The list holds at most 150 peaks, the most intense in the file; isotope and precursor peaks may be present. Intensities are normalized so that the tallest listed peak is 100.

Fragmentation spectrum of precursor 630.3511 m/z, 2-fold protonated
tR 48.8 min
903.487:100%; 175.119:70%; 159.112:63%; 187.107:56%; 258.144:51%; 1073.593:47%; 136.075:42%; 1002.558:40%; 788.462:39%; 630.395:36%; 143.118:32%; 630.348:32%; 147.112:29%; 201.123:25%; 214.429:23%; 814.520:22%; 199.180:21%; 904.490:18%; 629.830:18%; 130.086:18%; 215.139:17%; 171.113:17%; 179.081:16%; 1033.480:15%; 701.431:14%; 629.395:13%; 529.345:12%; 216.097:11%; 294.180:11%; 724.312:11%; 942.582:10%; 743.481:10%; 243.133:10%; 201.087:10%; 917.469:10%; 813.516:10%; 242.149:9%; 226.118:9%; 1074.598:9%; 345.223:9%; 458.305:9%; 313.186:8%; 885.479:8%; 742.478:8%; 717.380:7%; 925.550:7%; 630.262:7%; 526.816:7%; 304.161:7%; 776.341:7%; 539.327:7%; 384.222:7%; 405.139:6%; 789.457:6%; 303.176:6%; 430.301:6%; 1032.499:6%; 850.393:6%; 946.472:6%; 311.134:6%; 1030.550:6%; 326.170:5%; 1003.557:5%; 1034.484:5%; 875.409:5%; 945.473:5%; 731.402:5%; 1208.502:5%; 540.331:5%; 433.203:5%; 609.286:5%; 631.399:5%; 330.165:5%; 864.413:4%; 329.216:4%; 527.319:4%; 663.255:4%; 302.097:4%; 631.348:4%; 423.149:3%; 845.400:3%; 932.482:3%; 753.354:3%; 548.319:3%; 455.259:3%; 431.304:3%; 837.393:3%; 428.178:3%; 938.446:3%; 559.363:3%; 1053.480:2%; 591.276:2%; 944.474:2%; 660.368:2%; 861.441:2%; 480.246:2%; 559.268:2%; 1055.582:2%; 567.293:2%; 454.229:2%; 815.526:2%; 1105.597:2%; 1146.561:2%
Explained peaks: 175.119 = y1 +R; 345.223 = y3 +VA; 458.305 = y4 +I; 529.345 = y5 +A; 701.431 = y7 +AT; 788.462 = y8 +S; 903.487 = y9 +D; 1002.558 = y10 +V; 1073.593 = y11 +A; 187.107 = b2 +SV; 258.144 = b3 +A; 559.268 = b6 +VDS; 885.479 = y9-H2O; 1055.582 = y11-H2O; 454.229 = b5-H2O; 159.112 = a2; 630.348 = prec 2+; 143.118 = VA-CO internal; 171.113 = VA internal; 904.490 = y9 isotope; 1003.557 = y10 isotope; 1074.598 = y11 isotope
Top hit: SVAVDSATAIVAR (99%)
Molecular formula: C53H94N16O19
Calculated monoisotopic mass: 1258.6881 Da
Precursor error: -0.4 ppm
Cleavages seen: 9 of 12
Observed mass: 1258.688 Da
Residues whose order the peaks leave open: S1-V2, A7-T8, V11-A12

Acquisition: The enzyme used for digestion was trypsin. Instrument | Q Exactive.